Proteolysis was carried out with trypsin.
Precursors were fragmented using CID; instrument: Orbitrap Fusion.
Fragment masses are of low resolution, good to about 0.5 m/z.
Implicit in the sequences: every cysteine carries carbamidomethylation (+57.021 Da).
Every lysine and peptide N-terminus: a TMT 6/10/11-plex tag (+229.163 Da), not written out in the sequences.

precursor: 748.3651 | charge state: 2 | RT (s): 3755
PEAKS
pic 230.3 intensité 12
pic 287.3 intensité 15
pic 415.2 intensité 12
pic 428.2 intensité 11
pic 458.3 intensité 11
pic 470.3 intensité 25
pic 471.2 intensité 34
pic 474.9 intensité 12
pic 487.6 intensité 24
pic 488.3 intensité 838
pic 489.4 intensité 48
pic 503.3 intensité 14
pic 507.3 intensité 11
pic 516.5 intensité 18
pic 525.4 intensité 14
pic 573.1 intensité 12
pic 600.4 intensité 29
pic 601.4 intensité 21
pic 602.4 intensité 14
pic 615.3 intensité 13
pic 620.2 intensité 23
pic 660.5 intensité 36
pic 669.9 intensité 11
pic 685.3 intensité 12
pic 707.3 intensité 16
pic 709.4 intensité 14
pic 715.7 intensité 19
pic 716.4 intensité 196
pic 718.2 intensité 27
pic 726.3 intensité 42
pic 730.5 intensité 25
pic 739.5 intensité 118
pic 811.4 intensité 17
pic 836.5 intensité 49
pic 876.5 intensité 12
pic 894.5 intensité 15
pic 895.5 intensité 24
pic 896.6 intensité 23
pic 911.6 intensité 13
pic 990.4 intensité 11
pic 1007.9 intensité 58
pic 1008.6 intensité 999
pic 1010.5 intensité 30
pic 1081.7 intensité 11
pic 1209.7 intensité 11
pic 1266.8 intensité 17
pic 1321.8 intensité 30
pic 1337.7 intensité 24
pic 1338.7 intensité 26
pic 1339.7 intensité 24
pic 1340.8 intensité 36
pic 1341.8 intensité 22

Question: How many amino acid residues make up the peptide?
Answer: A total of 12 residues.

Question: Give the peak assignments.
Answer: 488.3 y4; 660.5 y6 +GD; 620.2 b4; 836.5 b6 +SE; 1008.6 b8 +GD; 1321.8 b11 +PSE; 470.3 y4-H2O; 471.2 y4-NH3; 739.5 p-H2O++

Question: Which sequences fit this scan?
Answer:
1) GYGLSEGDPSER, probability 0.99

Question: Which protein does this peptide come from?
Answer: Serine protease (PAPYR_8003, A0ABQ8UD34), residues 113 to 124.

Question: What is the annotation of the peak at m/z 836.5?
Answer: m/z 836.5 is identified as b6, representing the first 6 residues (GYGLSE), charge 1+.

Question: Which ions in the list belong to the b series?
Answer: b4, b6, b8 and b11.

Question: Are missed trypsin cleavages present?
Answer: Zero.